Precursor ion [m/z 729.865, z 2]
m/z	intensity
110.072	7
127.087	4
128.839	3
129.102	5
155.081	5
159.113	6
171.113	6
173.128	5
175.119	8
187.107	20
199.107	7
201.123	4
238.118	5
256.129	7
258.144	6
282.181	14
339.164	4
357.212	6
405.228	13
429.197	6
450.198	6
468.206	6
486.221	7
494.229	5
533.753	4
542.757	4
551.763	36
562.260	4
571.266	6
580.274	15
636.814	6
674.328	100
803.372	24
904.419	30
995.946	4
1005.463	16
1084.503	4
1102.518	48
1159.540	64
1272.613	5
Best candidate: VSIGPTTEPGDVMR
Posterior probability: 99%
Other contenders: nothing close
Modifications: none | Formula: C61H103N17O22S | Cleavages seen: 9 of 13 | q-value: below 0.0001 | From protein: Cysteine desulfurase (Pden_3963, A1B935) | Protein positions: 317-330 | Species: Paracoccus denitrificans | Order taken from the database: V1-S2, P9-D11, V12-M13
Marked peaks:
m/z 674.328: y6
m/z 1159.540: y11
m/z 1102.518: y10
m/z 551.763: y10^2
m/z 904.419: y8
m/z 803.372: y7
m/z 187.107: b2
m/z 1005.463: y9
m/z 580.274: y11^2
m/z 282.181: b3-H2O
m/z 405.228: y3
m/z 175.119: y1
m/z 199.107: internal PT
m/z 256.129: internal GPT
m/z 171.113: internal IG
m/z 357.212: b4
m/z 159.113: a2
m/z 429.197: internal PTTE
m/z 636.814: y12^2
m/z 258.144: internal SIG
m/z 571.266: y11-H2O^2
m/z 238.118: internal GPT-H2O
m/z 494.229: y9-H2O^2
m/z 173.128: internal SI-CO
m/z 155.081: internal GP
m/z 1272.613: y12
m/z 1084.503: y10-H2O
m/z 127.087: internal GP-CO
m/z 542.757: y10-H2O^2
m/z 201.123: internal SI

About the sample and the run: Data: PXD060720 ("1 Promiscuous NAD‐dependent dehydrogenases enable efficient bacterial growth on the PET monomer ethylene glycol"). The sample was prepared from Paracoccus denitrificans SD1. Protease used: trypsin. MS/MS on Orbitrap Exploris 480, fragmentation by HCD.